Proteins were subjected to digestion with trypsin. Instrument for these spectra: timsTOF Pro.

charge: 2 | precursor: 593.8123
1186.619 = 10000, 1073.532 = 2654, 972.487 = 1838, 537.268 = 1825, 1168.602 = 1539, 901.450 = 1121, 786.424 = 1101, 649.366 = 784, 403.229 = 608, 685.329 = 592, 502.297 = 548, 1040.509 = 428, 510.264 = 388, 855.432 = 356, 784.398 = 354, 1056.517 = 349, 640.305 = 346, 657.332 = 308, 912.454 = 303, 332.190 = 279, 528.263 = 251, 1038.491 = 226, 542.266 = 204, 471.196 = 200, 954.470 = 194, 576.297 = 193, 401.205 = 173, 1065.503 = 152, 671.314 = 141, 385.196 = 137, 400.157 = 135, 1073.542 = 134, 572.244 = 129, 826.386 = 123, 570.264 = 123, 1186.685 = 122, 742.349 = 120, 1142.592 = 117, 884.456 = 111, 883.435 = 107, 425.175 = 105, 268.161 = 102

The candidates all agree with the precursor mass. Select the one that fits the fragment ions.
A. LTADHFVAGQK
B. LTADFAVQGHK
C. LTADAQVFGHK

A - LTADHFVAGQK.

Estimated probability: 99%
Identified fragments: 332.190 is y3 +GQK; 403.229 is y4 +A; 502.297 is y5 +V; 649.366 is y6 +F; 786.424 is y7 +H; 901.450 is y8 +D; 972.487 is y9 +A; 1073.542 is y10 +T; 537.268 is y10^2+; 401.205 is b4; 685.329 is b6 +HF; 784.398 is b7 +V; 855.432 is b8 +A; 912.454 is b9 +G; 1040.509 is b10 +Q; 883.435 is y8-H2O; 954.470 is y9-H2O; 1056.517 is y10-NH3; 528.263 is y10-H2O^2+; 268.161 is b3-H2O; 657.332 is a6; 884.456 is a9; 1186.619 is parent; 400.157 is internal DHF; 425.175 is internal TADH; 471.196 is internal ADHF